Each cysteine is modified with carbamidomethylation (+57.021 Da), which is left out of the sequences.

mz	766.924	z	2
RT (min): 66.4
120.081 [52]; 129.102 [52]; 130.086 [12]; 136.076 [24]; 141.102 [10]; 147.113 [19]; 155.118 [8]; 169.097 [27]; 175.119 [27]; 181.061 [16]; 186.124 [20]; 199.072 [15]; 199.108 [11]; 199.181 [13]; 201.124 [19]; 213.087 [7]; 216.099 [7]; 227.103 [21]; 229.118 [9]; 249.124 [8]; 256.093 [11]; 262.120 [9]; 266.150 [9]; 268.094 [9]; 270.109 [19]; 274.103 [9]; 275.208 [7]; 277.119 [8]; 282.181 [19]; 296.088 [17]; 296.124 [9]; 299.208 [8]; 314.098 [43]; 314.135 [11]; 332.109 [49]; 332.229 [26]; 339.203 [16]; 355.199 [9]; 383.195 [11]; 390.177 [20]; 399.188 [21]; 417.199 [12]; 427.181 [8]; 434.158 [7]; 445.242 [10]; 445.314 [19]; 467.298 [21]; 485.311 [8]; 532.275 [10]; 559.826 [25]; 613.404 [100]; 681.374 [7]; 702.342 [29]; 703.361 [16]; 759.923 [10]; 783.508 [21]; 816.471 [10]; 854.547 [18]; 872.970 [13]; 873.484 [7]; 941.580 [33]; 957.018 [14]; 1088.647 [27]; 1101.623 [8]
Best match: ESDIFSAGIPAIGKK [very high, 99%]
Modifications: none | Elemental formula: C69H113N17O22 | Calculated mass: 1531.8246 Da | Explained intensity: 50% | Bonds covered: 10 of 14 | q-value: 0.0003 | From protein: Signal peptide peptidase SppA (sppA, Q73QY7) | Protein positions: 75-89
Identified fragments: y1 (147.113), y2 (275.208), y3 (332.229), y4 (445.314), y6 (613.404), y8 (783.508), y9 (854.547), y10 (941.580), y11 (1088.647), b3 (332.109), y1-H2O (129.102), y1-NH3 (130.086), b2-H2O (199.072), b3-H2O (314.098), b4-H2O (427.181), SAG internal (216.099), IPA internal (282.181), IGK internal (299.208), AGIP internal (339.203), PAIGK internal (467.298), immonium F (120.081)

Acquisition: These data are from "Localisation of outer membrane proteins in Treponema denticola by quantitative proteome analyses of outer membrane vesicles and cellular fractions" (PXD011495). The sample is from Treponema denticola ATCC 35405. Proteins were proteolysed with trypsin. Mass spectrometer Q Exactive, fragmentation HCD.